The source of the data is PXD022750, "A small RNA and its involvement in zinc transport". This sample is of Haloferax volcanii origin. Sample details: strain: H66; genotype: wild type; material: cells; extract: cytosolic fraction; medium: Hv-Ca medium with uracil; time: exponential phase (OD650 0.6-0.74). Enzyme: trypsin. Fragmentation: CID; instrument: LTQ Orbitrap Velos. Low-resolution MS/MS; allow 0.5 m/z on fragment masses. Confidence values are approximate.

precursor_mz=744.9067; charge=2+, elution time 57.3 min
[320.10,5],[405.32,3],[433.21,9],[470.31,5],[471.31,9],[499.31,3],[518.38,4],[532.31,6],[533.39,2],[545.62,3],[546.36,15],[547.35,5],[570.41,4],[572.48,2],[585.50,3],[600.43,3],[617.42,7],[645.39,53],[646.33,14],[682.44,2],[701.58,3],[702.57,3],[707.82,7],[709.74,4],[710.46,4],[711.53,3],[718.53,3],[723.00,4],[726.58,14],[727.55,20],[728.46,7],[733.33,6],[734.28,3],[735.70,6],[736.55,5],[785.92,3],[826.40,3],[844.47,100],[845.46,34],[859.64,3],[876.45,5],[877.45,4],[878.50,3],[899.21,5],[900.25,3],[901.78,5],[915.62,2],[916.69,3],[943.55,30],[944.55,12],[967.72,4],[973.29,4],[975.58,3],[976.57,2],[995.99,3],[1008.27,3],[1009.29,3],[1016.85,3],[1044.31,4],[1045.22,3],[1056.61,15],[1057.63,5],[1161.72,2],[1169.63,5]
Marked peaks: 844.47 = y8; 943.55 = y9; 1056.61 = y10; 1169.63 = y11; 320.10 = b3; 433.21 = b4; 546.36 = b5; 645.39 = b6; 826.40 = y8-H2O; 405.32 = a4; 518.38 = a5; 617.42 = a6; 547.35 = b5 isotope; 646.33 = b6 isotope; 845.46 = y8 isotope; 944.55 = y9 isotope; 1057.63 = y10 isotope
Top hit: GYVIIVPGTEVGER [90%]
Chemical formula: C67H109N17O21; Calculated monoisotopic mass: 1487.7984 Da; Precursor error: +0.3 ppm; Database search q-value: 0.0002; Source protein: TRAM domain-containing protein (FQA18_15350, A0A558G7R4); Position in protein: 99-112; Observed mass: 1487.799 Da